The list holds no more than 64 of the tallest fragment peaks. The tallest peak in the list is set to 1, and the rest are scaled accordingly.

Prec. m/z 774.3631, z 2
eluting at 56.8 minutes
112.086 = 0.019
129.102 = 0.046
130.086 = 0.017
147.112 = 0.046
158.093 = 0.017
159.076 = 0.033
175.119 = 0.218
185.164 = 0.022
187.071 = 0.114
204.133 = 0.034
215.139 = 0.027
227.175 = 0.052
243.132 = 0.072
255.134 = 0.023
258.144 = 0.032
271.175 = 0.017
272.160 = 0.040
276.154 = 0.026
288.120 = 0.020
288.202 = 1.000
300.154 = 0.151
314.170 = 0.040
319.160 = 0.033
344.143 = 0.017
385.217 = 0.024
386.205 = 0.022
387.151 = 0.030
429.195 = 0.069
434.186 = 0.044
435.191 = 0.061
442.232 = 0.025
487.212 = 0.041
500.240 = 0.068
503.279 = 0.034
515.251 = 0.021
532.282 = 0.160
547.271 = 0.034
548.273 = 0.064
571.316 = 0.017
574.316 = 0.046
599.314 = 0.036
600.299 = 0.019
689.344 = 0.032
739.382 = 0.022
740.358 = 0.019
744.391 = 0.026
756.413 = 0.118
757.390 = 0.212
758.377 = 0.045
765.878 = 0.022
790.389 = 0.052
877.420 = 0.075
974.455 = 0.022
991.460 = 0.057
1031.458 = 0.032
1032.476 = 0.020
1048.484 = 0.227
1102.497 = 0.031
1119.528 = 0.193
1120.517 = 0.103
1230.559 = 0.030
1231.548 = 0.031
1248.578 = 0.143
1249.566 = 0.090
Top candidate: DAIEAGNSTDANLEK (firm)
Precursor mass error: +0.4 ppm; Explained intensity: 36%; Backbone bonds with an ion: 12 of 14; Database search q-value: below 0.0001; Measured neutral mass: 1546.712 Da; Order not shown by the fragments: D1-A2, N12-L13
Fragment matches: {"y10": 1048.484, "y11": 1119.528, "b3": 300.154, "y12": 1248.578, "b2": 187.071, "y8": 877.420, "b4": 429.195, "y9": 991.460, "y7": 790.389, "y1": 147.112, "y5": 574.316, "y1-H2O": 129.102, "internal AIE": 314.170, "a3": 272.160, "y4": 503.279, "a2": 159.076, "y10-NH3": 1031.458, "y2-H2O": 258.144, "y6": 689.344, "y11-NH3": 1102.497, "y12-NH3": 1231.548, "y12-H2O": 1230.559, "y2": 276.154, "internal TDA": 288.120, "y1-NH3": 130.086}

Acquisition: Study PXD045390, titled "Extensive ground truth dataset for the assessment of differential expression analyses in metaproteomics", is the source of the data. Protein digestion was performed with trypsin. Fragment spectra were generated by HCD and measured on Orbitrap Exploris 480.